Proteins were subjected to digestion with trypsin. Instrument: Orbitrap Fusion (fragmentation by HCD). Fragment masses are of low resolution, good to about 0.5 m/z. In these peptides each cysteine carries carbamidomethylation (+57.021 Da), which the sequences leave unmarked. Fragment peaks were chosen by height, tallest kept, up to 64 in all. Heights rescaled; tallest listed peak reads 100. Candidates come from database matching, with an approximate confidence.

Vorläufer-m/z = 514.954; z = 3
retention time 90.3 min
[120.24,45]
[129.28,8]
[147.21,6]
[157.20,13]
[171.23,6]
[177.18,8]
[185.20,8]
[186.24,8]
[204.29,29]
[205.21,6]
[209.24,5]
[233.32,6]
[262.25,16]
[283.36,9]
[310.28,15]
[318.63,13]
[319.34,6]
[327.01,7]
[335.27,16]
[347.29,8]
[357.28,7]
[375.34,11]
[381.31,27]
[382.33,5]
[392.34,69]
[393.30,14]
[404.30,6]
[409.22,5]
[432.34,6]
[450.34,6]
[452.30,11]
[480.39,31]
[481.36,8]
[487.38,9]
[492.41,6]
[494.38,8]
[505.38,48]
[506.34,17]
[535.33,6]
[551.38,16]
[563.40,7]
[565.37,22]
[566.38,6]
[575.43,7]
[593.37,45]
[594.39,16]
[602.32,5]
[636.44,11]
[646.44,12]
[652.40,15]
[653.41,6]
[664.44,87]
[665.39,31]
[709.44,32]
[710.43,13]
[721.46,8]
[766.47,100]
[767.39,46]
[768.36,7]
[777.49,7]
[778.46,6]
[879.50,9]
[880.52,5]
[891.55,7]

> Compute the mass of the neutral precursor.
In daltons, 1541.840, from (m/z − 1.00728) × 3.

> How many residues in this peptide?
The peptide has 16 residues.

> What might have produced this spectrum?
ATHAVLALGGFLGMGK (99%)

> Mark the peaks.
y1 +K at 147.21 | y2 +G at 204.29 | y3 +M at 335.27 | y4 +G at 392.34 | y5 +L at 505.38 | y6 +F at 652.40 | y7 +G at 709.44 | y8 +G at 766.47 | y9 +L at 879.50 | b3 +ATH at 310.28 | b4 +A at 381.31 | b5 +V at 480.39 | b6 +L at 593.37 | b7 +A at 664.44 | b8 +L at 777.49 | b10 +GG at 891.55 | y1-18 at 129.28 | y2-18 at 186.24 | y5-18 at 487.38 | b6-18 at 575.43 | b7-18 at 646.44 | a5 at 452.30 | a7 at 636.44 | imm F at 120.24 | b4 M+1 at 382.33 | y4 M+1 at 393.30 | b5 M+1 at 481.36 | y5 M+1 at 506.34 | b6 M+1 at 594.39 | y6 M+1 at 653.41 | b7 M+1 at 665.39 | y7 M+1 at 710.43 | y8 M+1 at 767.39 | y9 M+1 at 880.52

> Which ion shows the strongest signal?
The m/z 766.47 peak is y8, meaning the last 8 residues (GGFLGMGK), charge 1+.

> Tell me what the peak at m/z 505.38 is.
m/z 505.38 = y5; the last 5 residues (LGMGK), charge 1+.

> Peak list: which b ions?
b3, b4, b5, b6, b7, b8 and b10.